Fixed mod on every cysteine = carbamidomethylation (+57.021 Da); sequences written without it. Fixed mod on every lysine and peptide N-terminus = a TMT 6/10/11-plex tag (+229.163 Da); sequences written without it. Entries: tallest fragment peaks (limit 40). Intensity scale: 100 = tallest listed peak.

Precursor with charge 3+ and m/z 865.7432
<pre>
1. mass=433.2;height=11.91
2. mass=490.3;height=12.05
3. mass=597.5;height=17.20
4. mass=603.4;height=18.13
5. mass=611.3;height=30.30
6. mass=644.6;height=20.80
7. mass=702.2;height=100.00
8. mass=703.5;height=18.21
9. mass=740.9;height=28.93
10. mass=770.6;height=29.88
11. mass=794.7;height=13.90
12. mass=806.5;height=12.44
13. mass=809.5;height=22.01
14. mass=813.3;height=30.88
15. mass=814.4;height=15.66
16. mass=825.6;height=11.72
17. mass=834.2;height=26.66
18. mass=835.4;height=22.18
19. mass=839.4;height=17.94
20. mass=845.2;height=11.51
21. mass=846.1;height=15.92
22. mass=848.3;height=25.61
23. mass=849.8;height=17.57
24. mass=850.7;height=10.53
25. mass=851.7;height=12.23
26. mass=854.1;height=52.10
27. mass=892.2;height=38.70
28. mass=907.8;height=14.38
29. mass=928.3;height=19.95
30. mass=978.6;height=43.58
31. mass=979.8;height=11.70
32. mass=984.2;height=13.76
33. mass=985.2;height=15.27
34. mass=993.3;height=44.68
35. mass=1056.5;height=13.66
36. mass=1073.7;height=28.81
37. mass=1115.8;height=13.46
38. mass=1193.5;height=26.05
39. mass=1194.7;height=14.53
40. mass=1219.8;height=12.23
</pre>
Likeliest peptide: FLLVYLHGDDHQDSDEFCR
Probability: 99%
Mods: only the fixed ones | Chemical formula: C112[13C]4H168N29[15N]O36S | Bond coverage: 10 of 18 | Source protein: FAS-associated factor 2 (FAF2, Q96CS3) | Protein's organism: Homo sapiens | Residues the ladder does not order: F1-L2, V4-L6, G8-D9, S14-D15, E16-R19
Peaks accounted for:
  702.2 b10 2+
  993.3 b15 2+
  978.6 b6
  892.2 b13 2+
  813.3 y6
  611.3 y4
  770.6 b11 2+
  740.9 y12 2+
  1193.5 y9
  809.5 y13 2+
  644.6 b9 2+
  928.3 y7
  603.4 b3
  597.5 y9 2+
  814.4 y6 13C
  1194.7 y9 13C
  984.2 b15-H2O 2+
  1056.5 y8
  1115.8 b7
  490.3 b2
  825.6 b12-H2O 2+
  979.8 b6 13C

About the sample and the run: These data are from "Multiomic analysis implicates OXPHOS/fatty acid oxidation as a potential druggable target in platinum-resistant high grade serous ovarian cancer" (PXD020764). Source organism: Homo sapiens. Experimental condition: material: cells; health: high grade serous ovarian cancer; extract: acetyl-lysine peptide enrichment (acetylome); multiplexed conditions: cell line pairs (platinum-sensitive and resistant), carboplatin 8 h, 24 h or vehicle, plus bridge channel. The sample was digested using trypsin. Acquisition details: instrument Orbitrap Fusion, fragmentation CID. Low-resolution MS/MS; allow 0.5 m/z on fragment masses.